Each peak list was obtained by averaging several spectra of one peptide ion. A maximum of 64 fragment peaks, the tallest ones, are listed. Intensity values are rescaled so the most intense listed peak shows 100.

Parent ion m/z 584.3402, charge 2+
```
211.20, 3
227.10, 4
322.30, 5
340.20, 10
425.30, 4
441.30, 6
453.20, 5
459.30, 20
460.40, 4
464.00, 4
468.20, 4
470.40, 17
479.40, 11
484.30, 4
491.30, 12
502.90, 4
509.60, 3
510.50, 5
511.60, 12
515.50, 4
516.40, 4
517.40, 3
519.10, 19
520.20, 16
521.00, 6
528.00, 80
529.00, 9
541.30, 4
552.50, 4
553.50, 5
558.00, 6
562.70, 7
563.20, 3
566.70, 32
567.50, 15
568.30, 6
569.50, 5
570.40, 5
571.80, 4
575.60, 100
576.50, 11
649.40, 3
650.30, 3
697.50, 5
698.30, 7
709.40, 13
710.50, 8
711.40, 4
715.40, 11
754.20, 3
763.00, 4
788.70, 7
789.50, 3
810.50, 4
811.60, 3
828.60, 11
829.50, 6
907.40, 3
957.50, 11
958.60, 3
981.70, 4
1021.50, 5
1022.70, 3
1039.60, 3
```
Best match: LPELQKPTNK, 99%
Modifications: none | Chemical formula: C52H90N14O16 | Share of listed intensity explained: 54% | Bonds covered: 6 of 9
Annotation:
211.20: b2+
322.30: b3-H2O+
340.20: b3+
425.30: a4+
441.30: y4-H2O+
453.20: b4+
459.30: y4+
460.40: y4+ isotope
470.40: y8-H2O++
479.40: y8++
528.00: y9++
575.60: parent-H2O++
697.50: y6-H2O+
709.40: b6+
715.40: y6+
810.50: y7-H2O+
828.60: y7+
829.50: y7+ isotope
957.50: y8+
958.60: y8+ isotope
1021.50: b9+

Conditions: Sample origin: Gallus gallus. MS2 fragmentation method: CID. Expect fragment mass errors of up to 0.5 m/z.